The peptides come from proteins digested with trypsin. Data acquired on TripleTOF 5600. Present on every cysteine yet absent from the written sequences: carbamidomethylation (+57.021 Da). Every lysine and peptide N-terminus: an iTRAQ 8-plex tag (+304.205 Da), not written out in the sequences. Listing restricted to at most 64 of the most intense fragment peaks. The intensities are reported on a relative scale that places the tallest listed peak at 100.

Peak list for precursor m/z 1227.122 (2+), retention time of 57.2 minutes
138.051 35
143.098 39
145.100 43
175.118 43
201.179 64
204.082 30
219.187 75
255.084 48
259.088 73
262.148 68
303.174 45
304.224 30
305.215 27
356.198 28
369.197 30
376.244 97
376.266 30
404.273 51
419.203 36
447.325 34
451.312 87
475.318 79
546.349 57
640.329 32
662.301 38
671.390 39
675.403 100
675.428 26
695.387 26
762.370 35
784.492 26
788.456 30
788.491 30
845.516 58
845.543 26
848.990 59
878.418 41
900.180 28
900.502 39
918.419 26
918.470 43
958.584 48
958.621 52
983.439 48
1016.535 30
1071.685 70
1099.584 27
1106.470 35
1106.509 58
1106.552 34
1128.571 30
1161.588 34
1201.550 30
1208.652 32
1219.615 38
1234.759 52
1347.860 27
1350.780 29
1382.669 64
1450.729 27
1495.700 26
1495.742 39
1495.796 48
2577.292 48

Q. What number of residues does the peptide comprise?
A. Its length is 22 residues.

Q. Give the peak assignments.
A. 175.118 (y1), 303.174 (y3), 918.419 (y10), 1106.470 (y12), 1495.742 (y15), 376.244 (b1), 475.318 (b2), 546.349 (b3), 675.403 (b4), 788.491 (b5), 845.516 (b6), 958.584 (b7), 1071.685 (b8), 1234.759 (b9), 1201.550 (y13-H2O), 447.325 (a2)

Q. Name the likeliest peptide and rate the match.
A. AVAELGLLYLGMGVSGGEEGAR
Conf.: high